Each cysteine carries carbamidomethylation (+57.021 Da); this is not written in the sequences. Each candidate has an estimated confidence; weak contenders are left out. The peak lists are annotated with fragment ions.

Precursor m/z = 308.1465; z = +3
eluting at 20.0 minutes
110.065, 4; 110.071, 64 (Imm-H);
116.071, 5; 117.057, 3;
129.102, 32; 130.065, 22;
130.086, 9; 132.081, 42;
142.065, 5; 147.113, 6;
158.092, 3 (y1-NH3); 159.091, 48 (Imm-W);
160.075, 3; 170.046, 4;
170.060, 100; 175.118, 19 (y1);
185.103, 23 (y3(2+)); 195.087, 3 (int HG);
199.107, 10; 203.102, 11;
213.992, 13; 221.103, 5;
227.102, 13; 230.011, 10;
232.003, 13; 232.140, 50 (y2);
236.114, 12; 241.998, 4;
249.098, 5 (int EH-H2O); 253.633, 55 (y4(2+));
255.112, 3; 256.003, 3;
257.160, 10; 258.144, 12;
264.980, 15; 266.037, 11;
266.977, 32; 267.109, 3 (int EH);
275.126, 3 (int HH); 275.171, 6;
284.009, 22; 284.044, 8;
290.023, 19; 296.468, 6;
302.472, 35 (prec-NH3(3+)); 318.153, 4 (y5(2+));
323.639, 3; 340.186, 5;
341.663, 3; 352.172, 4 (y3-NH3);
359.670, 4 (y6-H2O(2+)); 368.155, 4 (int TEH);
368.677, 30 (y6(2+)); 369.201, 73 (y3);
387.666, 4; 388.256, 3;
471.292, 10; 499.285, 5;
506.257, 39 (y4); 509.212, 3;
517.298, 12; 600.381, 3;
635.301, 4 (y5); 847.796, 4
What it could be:
- WTEHHGR	99%
Chemical formula: C40H55N15O11
Calculated mass: 921.4205 Da
Protein: CMP-N-acetylneuraminate-beta-galactosamide-alpha-2,3-sialyltransferase 2 (ST3GAL2, Q16842)
Precursor neutral mass: 921.418 Da

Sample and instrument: The sample was taken from Homo sapiens. The proteins had been digested by trypsin. Precursors were fragmented using HCD.